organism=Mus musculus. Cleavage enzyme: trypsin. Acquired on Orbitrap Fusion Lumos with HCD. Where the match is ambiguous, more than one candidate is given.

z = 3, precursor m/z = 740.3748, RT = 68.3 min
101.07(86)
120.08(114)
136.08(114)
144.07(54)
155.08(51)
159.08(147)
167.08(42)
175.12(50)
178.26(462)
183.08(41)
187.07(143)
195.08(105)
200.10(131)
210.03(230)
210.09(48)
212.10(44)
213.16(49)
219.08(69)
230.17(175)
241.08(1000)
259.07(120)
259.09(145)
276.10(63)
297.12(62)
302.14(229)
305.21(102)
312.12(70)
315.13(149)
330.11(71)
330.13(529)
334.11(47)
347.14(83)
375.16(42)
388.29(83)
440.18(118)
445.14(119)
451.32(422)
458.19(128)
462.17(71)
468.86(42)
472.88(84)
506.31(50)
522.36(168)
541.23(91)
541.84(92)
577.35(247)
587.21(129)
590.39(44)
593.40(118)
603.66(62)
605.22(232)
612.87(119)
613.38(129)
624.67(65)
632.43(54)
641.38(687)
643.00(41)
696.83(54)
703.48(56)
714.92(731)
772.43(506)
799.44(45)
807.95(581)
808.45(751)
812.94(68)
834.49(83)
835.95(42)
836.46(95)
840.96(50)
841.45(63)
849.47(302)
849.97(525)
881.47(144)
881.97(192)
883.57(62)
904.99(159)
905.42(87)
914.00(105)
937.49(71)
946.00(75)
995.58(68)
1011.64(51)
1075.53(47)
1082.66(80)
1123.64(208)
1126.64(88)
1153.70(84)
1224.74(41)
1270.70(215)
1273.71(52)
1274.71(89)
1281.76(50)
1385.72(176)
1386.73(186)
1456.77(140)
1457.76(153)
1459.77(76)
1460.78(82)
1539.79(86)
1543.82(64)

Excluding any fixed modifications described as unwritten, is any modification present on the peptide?
Yep: acetylation on the N-terminus, oxidation on M5 and a TMTpro tag on K17.

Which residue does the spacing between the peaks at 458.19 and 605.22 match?
It works out to 147.03, which fits methionine (M) with oxidation (residue mass 147.04).

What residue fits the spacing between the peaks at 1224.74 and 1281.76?
Gap 57.02: glycine (G), residue mass 57.02.

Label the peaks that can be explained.
| m/z | ion |
|---|---|
| 241.08 | b2-H2O |
| 808.45 | y12²⁺ M+1 |
| 714.92 | y10²⁺ |
| 641.38 | y9²⁺ |
| 807.95 | y12²⁺ |
| 330.13 | b3 |
| 849.97 | y13-CH4SO²⁺ M+1 |
| 772.43 | y11²⁺ |
| 451.32 | y1 |
| 849.47 | y13-CH4SO²⁺ |
| 577.35 | y7²⁺ |
| 605.22 | b5 |
| 302.14 | a3 |
| 881.97 | y13²⁺ M+1 |
| 315.13 | int(DAQ) |
| 159.08 | int(DA-CO) |
| 259.09 | b2 |
| 881.47 | y13²⁺ |
| 187.07 | int(DA) |
| 200.10 | int(AQ) |
| 587.21 | b5-H2O |
| 613.38 | y8²⁺ M+1 |
| 458.19 | b4 |
| 612.87 | y8²⁺ |
| 440.18 | b4-H2O |
| 120.08 | imm. F |
| 136.08 | imm. Y |
| 305.21 | cleaved tag |
| 541.84 | y6²⁺ |
| 541.23 | b5-CH4SO |
| 101.07 | imm. Q |
| 1153.70 | y7 |
| 347.14 | int(AQM[+15.9949]) |
| 1082.66 | y6 |
| 462.17 | int(DAQM[+15.9949]) |
| 312.12 | b3-H2O |
| 219.08 | int(M[+15.9949]A) |
| 276.10 | int(QM[+15.9949]) |
| 883.57 | y4 |
| 703.48 | y3-NH3 |
| 144.07 | b1 |
| 1281.76 | y9 |
| 506.31 | y5²⁺ |
| 334.11 | int(M[+15.9949]AD) |
| 799.44 | y12-NH3²⁺ |
| 590.39 | y2-NH3 |
| 1224.74 | y8 |

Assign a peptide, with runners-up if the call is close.
[+42.0106]-TDAQM[+15.9949]ADFGAAAQYLRK[+304.2071]
Est. probability: 99%